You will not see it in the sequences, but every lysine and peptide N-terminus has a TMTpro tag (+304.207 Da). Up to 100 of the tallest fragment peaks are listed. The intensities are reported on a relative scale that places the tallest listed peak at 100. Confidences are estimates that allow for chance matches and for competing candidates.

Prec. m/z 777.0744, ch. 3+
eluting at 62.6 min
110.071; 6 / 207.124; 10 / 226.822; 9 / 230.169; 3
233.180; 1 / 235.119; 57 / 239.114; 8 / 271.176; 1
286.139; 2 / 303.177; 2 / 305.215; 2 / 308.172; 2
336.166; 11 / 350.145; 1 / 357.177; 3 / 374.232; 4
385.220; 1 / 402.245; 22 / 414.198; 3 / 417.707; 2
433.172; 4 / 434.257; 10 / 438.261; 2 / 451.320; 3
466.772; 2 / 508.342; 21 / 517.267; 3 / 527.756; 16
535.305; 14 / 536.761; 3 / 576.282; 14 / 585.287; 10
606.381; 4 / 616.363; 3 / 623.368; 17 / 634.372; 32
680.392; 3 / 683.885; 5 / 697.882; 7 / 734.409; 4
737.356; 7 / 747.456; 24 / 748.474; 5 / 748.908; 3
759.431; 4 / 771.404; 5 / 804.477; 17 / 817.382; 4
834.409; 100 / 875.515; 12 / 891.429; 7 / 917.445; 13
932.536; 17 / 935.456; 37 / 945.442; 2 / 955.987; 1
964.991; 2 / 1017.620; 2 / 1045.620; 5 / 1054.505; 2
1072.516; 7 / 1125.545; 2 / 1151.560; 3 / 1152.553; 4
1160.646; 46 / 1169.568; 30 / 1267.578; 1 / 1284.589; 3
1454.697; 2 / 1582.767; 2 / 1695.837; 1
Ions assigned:
- 110.071: immonium H
- 207.124: int PH-CO
- 235.119: int PH
- 239.114: int HT
- 286.139: int GLD
- 303.177: y2
- 305.215: intact tag
- 336.166: int PHT
- 350.145: int DPH
- 357.177: int AGLD
- 385.220: y3-NH3
- 402.245: y3
- 417.707: y7++
- 433.172: int PGYD
- 434.257: b1
- 517.267: y4
- 527.756: y9-H2O++
- 535.305: b2
- 536.761: y9++
- 576.282: y10-H2O++
- 585.287: y10++
- 606.381: a3
- 616.363: b3-H2O
- 634.372: b3
- 697.882: b11++
- 737.356: y6
- 747.456: b4
- 771.404: precursor-NH3+++
- 804.477: b5
- 817.382: y7-NH3
- 834.409: y7
- 875.515: b6
- 917.445: y8-H2O
- 932.536: b7
- 935.456: y8
- 1017.620: a8
- 1045.620: b8
- 1054.505: y9-H2O
- 1072.516: y9
- 1151.560: y10-H2O
- 1160.646: b9
- 1169.568: y10
- 1267.578: y11-NH3
- 1284.589: y11
- 1454.697: y13
- 1582.767: y15
- 1695.837: y16
Potential peptides:
  ETVLGAGLDPHTPGYDVQR - very strong
Chemical formula: C96[13C]7H162N26[15N]2O33; Mass error: -0.9 ppm; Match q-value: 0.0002; Species: Bdellovibrio bacteriovorus

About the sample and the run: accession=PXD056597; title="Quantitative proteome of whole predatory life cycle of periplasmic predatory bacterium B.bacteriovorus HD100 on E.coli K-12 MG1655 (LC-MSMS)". In terms of species, the sample is from Bdellovibrio bacteriovorus HD100. Conditions of this sample: strain: HD100 and K-12 MG1655; material: cell pellet; genotype: wild type; medium: Ca/HEPES buffer. The peptides come from proteins digested with trypsin. Instrument of acquisition: Orbitrap Fusion Lumos.